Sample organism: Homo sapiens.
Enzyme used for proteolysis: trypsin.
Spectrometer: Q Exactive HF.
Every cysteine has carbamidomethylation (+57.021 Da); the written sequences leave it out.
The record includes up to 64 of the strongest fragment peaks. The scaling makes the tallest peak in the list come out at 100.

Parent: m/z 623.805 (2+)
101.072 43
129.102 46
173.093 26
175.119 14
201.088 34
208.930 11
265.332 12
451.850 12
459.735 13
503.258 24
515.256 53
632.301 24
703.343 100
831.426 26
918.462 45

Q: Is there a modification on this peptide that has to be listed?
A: The answer is no.

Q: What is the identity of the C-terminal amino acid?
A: Arginine (R)

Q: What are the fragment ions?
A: y1 +R = 175.12; y4 +EAQ = 503.26; y5 +E = 632.30; y6 +A = 703.34; y7 +K = 831.43; y8 +S = 918.46; y8 2+ = 459.74; b2 +AE = 201.09; y9-NH3 2+ = 515.26; a2 = 173.09; imm. Q = 101.07

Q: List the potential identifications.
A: AEQSKAEEAQR (prob. 99%)